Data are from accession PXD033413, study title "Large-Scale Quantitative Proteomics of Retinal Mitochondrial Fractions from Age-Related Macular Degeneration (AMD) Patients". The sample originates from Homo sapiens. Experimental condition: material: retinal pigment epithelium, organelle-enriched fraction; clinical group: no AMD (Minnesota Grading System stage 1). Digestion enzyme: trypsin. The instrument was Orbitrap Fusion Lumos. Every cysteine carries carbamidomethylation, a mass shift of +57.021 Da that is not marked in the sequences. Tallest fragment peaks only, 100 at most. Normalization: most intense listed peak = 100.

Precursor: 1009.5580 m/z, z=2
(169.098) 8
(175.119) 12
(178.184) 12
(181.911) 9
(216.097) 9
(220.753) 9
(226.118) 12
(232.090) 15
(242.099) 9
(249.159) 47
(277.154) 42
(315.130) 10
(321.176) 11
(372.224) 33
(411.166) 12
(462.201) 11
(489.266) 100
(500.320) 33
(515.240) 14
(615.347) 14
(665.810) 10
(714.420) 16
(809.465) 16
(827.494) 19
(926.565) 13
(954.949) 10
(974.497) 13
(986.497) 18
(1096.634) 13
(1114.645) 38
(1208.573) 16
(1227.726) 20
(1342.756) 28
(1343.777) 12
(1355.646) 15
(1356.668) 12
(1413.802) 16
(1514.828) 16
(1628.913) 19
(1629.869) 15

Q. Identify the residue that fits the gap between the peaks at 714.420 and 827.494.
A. Difference 113.074, in line with leucine or isoleucine (L/I) (residue mass 113.084).

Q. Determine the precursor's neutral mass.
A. It is 2017.101 Da, since (m/z − 1.00728) × 2 gives that value.

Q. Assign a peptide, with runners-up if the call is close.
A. YIINTADISTVIVDKPQK (99%)

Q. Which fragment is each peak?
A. 216.10 [internal NT] | 226.12 [internal PQ] | 249.16 [a2] | 277.15 [b2] | 372.22 [y3] | 500.32 [y4] | 615.35 [y5] | 714.42 [y6] | 827.49 [y7] | 926.57 [y8] | 974.50 [b9-NH3] | 1096.63 [y10-H2O] | 1114.65 [y10] | 1227.73 [y11] | 1342.76 [y12] | 1413.80 [y13] | 1514.83 [y14] | 1629.87 [b15-NH3]

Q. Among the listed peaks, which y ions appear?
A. y3, y4, y5, y6, y7, y8, y10, y11, y12, y13 and y14.

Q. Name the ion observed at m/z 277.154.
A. Peak at m/z 277.154, assigned b2: the first 2 residues (YI), charge 1+.

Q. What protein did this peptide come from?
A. Long-chain-fatty-acid--CoA ligase 6 (ACSL6, Q9UKU0), residues 188 to 205.